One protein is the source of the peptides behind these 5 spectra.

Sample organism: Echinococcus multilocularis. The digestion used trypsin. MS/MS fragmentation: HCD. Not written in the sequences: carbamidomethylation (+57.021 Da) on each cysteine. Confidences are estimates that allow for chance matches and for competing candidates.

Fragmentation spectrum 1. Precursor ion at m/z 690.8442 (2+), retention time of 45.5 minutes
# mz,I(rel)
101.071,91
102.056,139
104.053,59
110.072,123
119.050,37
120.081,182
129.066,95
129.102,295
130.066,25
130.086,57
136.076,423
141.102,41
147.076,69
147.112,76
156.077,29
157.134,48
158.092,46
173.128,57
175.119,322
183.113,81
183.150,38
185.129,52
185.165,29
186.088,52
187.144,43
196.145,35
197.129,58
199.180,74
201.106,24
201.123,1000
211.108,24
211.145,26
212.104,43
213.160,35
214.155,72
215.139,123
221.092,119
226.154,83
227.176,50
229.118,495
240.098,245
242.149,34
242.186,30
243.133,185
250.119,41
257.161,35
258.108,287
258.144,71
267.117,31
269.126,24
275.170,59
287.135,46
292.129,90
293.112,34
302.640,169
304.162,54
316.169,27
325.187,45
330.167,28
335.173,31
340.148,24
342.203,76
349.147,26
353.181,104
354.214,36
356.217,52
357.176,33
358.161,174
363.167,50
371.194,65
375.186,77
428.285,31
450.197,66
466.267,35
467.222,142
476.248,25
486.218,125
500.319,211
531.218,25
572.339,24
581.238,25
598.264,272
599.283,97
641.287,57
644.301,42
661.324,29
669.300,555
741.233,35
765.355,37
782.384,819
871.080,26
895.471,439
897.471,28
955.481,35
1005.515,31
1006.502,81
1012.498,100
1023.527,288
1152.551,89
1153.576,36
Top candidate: DLEQILAMYER (very high, 99%)
Interpreted peaks:
imm(Q) 101.071
imm(E) 102.056
imm(M) 104.053
imm(Y) 136.076
int. LA-CO 157.134
y1-NH3 158.092
y1 175.119
int. LA 185.129
int. IL-CO 199.180
a2 201.123
b2-H2O 211.108
int. QI-CO 214.155
int. LE-CO 215.139
int. IL 227.176
b2 229.118
int. EQ-H2O 240.098
int. QI 242.149
int. LE 243.133
int. EQ 258.108
y2-NH3 287.135
int. YE 293.112
y2 304.162
int. LAM 316.169
a3 330.167
b3-H2O 340.148
int. LEQ-H2O 353.181
b3 358.161
int. LEQ 371.194
y3-NH3 450.197
y3 467.222
b4 486.218
y4-NH3 581.238
y4 598.264
y5 669.300
y6-NH3 765.355
y6 782.384
y7 895.471
y8-H2O 1005.515
y8-NH3 1006.502
y8 1023.527

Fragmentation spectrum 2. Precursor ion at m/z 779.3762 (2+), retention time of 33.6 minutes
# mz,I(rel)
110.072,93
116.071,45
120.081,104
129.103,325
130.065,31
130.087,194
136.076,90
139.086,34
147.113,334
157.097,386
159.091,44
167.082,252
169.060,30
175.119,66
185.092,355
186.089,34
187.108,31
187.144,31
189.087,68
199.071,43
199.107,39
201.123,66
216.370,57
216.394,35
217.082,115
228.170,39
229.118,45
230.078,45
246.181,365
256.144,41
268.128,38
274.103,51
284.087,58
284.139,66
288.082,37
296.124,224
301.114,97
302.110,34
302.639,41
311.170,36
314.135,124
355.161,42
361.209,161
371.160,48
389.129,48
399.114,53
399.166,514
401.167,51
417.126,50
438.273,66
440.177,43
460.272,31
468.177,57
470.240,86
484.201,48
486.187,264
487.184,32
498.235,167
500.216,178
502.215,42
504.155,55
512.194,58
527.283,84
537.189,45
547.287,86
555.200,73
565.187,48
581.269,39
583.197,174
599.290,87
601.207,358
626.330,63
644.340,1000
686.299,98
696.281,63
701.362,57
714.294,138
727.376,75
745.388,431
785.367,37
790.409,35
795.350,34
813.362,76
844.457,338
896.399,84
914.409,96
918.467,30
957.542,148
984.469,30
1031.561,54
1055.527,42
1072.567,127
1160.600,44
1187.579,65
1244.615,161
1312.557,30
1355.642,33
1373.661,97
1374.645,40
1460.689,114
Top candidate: PSEGDDIVTPWDVK (very high, 99%)
Interpreted peaks:
y1-H2O 129.103
y1-NH3 130.087
y1 147.113
a2 157.097
imm(W) 159.091
b2-H2O 167.082
b2 185.092
int. SE-CO 189.087
int. SE-H2O 199.071
int. TP 199.107
int. VT 201.123
int. SE 217.082
y2-H2O 228.170
int. DI 229.118
y2 246.181
int. PW-CO 256.144
int. SEG 274.103
int. PW 284.139
int. GDD 288.082
b3-H2O 296.124
b3 314.135
y3 361.209
b4 371.160
int. SEGD 389.129
int. PWD 399.166
int. GDDI 401.167
int. EGDD 417.126
b5-H2O 468.177
b5 486.187
int. PWDV 498.235
int. TPWD 500.216
y4 547.287
b6-H2O 583.197
b6 601.207
y5-H2O 626.330
y5 644.340
a7 686.299
b7-H2O 696.281
b7 714.294
y6-H2O 727.376
y6 745.388
a8 785.367
b8-H2O 795.350
b8 813.362
y7 844.457
b9-H2O 896.399
b9 914.409
y8 957.542
y9 1072.567
y11 1244.615
y12-H2O 1355.642
y12 1373.661
y13 1460.689

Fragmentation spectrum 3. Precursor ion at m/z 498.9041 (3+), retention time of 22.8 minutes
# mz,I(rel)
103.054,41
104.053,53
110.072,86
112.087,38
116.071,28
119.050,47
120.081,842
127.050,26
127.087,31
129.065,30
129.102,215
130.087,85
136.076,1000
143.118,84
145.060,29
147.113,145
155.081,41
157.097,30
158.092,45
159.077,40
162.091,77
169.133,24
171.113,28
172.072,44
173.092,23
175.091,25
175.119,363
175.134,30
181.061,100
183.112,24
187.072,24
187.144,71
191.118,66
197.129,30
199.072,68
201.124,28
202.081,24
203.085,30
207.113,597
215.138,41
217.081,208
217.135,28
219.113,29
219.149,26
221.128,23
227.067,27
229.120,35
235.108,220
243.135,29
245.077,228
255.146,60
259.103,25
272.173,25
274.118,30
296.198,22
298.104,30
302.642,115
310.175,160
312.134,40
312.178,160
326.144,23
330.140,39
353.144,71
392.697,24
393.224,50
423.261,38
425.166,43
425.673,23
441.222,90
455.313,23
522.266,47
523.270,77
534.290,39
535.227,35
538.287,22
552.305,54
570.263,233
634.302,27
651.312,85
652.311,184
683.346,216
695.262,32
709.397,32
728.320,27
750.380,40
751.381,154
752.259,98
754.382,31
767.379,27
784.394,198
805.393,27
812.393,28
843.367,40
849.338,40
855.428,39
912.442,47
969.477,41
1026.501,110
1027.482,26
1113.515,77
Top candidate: YAFSGGGATIEEHR (very high, 99%)
Interpreted peaks:
imm(H) 110.072
imm(R-NH3) 112.087
imm(F) 120.081
int. SG-H2O 127.050
int. GA 129.065
imm(Y) 136.076
int. SG 145.060
int. AT-H2O 155.081
y1-NH3 158.092
int. GGG 172.072
int. AT 173.092
y1 175.119
int. TI-CO 187.144
int. AF-CO 191.118
int. TI-H2O 197.129
int. SGG 202.081
a2 207.113
int. TI 215.138
int. AF 219.113
b2 235.108
int. IE 243.135
int. SGGG 259.103
y2 312.178
y6^2 392.697
y3 441.222
y4 570.263
y5 683.346
y6-NH3 767.379
y6 784.394
y7 855.428
y8 912.442
y9 969.477
y10 1026.501
y11 1113.515
Probably mixed in: DEVEEAFR [z=2] - b2 245.077, y3 393.224, y4 522.266, y5 651.312, y6 750.380

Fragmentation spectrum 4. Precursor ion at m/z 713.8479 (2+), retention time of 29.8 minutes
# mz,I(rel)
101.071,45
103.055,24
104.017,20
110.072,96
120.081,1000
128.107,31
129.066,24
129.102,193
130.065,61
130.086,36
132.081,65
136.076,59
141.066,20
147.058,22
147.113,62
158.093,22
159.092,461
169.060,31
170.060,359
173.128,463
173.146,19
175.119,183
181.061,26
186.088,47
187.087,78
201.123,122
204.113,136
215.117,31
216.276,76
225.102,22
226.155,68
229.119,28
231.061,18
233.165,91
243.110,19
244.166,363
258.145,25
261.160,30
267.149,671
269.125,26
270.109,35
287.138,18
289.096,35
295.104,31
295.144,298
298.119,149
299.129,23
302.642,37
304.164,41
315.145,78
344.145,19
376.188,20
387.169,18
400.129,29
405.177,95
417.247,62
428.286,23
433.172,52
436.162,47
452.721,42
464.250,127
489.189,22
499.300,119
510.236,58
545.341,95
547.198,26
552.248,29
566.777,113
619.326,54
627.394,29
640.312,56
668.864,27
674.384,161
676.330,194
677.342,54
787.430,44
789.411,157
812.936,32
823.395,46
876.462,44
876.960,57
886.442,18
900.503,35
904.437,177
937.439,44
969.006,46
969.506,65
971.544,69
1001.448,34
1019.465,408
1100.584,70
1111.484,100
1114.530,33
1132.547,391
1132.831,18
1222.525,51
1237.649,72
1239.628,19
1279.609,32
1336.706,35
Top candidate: FFLDDDEKLER (very high, 99%)
Interpreted peaks:
imm(F) 120.081
y1-NH3 158.093
y1 175.119
int. LD-CO 201.123
int. LD 229.119
int. DD 231.061
int. FL-CO 233.165
int. EK 258.145
int. FL 261.160
a2 267.149
y2-NH3 287.138
b2 295.144
y2 304.164
int. LDD 344.145
int. FLD 376.188
y3 417.247
y7^2 452.721
y8^2 510.236
y4 545.341
y9^2 566.777
y10^2 640.312
y5 674.384
y6 789.411
y7 904.437
y8-H2O 1001.448
y8 1019.465
y9-H2O 1114.530
y9 1132.547
y10 1279.609

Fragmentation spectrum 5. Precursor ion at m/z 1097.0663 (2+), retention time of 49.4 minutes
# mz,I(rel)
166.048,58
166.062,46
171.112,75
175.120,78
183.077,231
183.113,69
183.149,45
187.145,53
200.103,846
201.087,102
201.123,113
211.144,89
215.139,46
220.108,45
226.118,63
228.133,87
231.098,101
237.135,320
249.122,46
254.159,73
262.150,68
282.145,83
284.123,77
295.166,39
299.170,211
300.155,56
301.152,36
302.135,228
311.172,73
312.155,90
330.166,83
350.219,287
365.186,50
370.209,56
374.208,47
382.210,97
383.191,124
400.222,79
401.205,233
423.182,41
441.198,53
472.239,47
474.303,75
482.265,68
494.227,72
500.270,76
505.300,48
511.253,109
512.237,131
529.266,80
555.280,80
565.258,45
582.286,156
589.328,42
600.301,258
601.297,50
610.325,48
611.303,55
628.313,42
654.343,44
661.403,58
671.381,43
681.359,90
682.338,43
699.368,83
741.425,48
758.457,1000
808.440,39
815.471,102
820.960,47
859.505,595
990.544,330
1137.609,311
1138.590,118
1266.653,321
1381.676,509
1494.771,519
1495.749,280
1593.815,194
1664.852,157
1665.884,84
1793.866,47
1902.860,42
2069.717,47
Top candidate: AQVTEAVLDEFMTPRPLYL (very high, 99%)
Interpreted peaks:
int. AV 171.112
b2-NH3 183.077
int. VT-H2O 183.113
int. PL-CO 183.149
b2 200.103
int. EA 201.087
int. VT 201.123
int. PL 211.144
int. QV 228.133
int. TE 231.098
b3-NH3 282.145
int. TEA-H2O 284.123
y2 295.166
b3 299.170
int. EAV 300.155
int. TEA 302.135
int. VTE-H2O 312.155
int. VTE 330.166
int. PLY 374.208
b4-H2O 382.210
b4-NH3 383.191
b4 400.222
int. VTEA 401.205
y4 505.300
b5-H2O 511.253
b5-NH3 512.237
b5 529.266
b6-H2O 582.286
b6 600.301
y5 661.403
b7-H2O 681.359
b7-NH3 682.338
b7 699.368
y6-NH3 741.425
y6 758.457
y7 859.505
y8 990.544
y9 1137.609
y10 1266.653
y11 1381.676
y12 1494.771
y13 1593.815
y14 1664.852

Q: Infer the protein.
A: Tryptophan--tRNA ligase, cytoplasmic (EmuJ_000394100, A0A068XWZ2).

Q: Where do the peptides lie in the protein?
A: PSEGDDIVTPWDVK (2-15), DLEQILAMYER (66-76), YAFSGGGATIEEHR (319-332), FFLDDDEKLER (349-359), AQVTEAVLDEFMTPRPLYL (394-412).

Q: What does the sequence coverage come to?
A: A total of 69 of 412 residues (17%).